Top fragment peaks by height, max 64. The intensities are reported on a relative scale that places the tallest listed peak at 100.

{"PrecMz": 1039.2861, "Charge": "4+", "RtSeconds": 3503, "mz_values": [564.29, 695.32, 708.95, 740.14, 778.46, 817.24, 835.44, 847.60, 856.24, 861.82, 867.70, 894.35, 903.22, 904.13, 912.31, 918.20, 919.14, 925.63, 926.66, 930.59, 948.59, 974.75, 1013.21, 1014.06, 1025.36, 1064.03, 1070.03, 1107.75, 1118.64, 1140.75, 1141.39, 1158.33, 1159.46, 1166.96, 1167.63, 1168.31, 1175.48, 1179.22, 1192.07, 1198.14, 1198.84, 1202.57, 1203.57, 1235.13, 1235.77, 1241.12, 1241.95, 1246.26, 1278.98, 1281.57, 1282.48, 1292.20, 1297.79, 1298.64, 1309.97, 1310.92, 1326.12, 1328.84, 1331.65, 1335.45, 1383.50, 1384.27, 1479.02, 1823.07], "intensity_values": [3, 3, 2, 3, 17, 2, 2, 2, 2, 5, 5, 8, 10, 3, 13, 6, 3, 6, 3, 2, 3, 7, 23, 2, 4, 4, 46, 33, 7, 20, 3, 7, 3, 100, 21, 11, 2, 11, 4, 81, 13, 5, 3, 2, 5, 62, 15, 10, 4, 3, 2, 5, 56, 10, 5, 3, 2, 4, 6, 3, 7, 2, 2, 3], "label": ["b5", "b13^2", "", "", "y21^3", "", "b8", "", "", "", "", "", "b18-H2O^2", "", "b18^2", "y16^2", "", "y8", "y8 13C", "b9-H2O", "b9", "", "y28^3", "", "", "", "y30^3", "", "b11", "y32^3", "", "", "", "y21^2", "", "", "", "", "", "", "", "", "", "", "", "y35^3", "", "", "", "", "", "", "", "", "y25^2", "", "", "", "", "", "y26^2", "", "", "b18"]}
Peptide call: YTGLEGDVLGIDRFGASAPGETIINEYGFSVPNVVNRVK, very likely, 90%
PTMs: none
Elemental formula: C186H289N49O59
Error: +0.8 ppm
Taxon: Bacillus subtilis
Order taken from the database: Y1-L4, G6-D7, G10-I11, D12-R13, G15-A18, P19-I23, I24-V31, P32-K39

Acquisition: Species: Bacillus subtilis subsp. subtilis str. 168. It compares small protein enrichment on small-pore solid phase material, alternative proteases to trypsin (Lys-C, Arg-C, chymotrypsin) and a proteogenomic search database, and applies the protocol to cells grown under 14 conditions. Protein cleavage by trypsin. Fragmentation: CID. Fragment m/z values are accurate only to about 0.5.